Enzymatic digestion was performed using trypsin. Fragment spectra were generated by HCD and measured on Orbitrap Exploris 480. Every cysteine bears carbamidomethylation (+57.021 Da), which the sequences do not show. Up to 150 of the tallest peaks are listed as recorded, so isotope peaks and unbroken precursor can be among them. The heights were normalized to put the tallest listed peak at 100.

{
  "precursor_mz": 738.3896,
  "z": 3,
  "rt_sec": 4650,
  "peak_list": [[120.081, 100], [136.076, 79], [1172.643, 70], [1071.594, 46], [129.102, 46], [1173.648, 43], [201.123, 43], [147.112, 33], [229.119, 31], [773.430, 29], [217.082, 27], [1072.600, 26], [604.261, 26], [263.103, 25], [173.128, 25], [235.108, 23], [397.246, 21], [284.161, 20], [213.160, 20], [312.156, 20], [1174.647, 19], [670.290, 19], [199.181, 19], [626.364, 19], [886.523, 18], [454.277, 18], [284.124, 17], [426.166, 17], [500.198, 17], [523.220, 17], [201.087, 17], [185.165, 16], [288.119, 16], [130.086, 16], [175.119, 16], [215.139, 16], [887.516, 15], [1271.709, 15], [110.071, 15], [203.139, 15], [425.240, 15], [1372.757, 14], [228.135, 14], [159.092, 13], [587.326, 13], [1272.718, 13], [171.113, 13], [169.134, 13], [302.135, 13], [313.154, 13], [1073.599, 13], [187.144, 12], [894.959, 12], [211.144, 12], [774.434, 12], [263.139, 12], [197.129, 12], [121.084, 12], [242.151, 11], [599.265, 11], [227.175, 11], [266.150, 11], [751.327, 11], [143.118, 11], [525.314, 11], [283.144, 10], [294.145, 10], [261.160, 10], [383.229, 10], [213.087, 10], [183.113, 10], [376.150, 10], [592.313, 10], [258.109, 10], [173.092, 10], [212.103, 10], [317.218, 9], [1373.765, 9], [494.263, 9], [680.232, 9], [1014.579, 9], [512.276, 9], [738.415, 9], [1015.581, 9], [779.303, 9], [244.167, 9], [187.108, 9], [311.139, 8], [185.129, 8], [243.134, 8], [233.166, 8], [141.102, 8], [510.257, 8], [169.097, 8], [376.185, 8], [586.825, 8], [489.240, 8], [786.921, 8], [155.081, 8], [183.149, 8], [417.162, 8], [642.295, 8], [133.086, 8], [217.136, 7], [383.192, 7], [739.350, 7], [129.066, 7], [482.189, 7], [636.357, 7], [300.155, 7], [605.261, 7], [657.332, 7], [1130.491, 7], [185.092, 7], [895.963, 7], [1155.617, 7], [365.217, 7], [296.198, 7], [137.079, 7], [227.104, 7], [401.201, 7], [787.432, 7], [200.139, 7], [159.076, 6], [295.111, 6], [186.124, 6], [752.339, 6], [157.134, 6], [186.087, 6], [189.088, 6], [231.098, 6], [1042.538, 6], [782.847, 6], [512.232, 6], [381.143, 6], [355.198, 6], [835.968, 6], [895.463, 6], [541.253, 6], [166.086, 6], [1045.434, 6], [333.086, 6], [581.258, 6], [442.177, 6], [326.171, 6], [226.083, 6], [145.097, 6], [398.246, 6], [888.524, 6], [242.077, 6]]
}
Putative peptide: [Gln->pyro-Glu]-QSIISEAETVTGQLFTAHGIK
Conf.: high, 99%
Modified residues: cyclisation to pyroglutamate on the N-terminus
Chemical formula: C98H157N25O33
Theoretical neutral mass: 2212.1376 Da
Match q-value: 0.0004
Neutral mass: 2212.147 Da
Labelled peaks: imm(H) (110.071), imm(F) (120.081), imm(F) 13C (121.084), y1-H2O (129.102), y1-NH3 (130.086), y1 (147.112), internal AET-H2O (284.124), a3 (284.161), internal SEA (288.119), b3-H2O (294.145), internal AET (302.135), b3 (312.156), y3 (317.218), a4 (397.246), a4 13C (398.246), internal ISEA (401.201), internal SEAE (417.162), b4 (425.240), y4 (454.277), b5-H2O (494.263), b5 (512.276), y5 (525.314), y11^2 (586.825), y6 (626.364), y12^2 (636.357), y7 (773.430), y7 13C (774.434), y15^2 (786.921), y8 (886.523), y17^2 (894.959), y17^2 13C (895.463), y17^2 13C2 (895.963), y9 (1014.579), y9 13C (1015.581), y10 (1071.594), y10 13C (1072.600), y10 13C2 (1073.599), y11-NH3 (1155.617), y11 (1172.643), y11 13C (1173.648), y11 13C2 (1174.647), y12 (1271.709), y12 13C (1272.718), y13 (1372.757), y13 13C (1373.765)